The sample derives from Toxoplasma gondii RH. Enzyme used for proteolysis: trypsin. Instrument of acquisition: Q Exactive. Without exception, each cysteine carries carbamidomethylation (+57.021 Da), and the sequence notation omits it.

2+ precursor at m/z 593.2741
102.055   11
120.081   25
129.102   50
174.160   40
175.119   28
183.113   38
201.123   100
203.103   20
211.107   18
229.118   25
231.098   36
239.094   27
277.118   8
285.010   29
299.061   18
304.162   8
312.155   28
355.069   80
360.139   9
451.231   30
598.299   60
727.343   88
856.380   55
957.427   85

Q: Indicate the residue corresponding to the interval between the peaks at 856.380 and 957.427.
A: The residue matching the gap of 101.047 is threonine (T), residue mass 101.048.

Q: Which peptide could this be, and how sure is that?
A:
  EVTEEFFER (confident)

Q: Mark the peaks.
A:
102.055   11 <a1>
120.081   25 <immonium F>
129.102   50 <?>
174.160   40 <?>
175.119   28 <y1>
183.113   38 <?>
201.123   100 <a2>
203.103   20 <TE-CO internal>
211.107   18 <b2-H2O>
229.118   25 <b2>
231.098   36 <TE internal>
239.094   27 <?>
277.118   8 <EF internal>
285.010   29 <?>
299.061   18 <?>
304.162   8 <y2>
312.155   28 <b3-H2O>
355.069   80 <?>
360.139   9 <TEE internal>
451.231   30 <y3>
598.299   60 <y4>
727.343   88 <y5>
856.380   55 <y6>
957.427   85 <y7>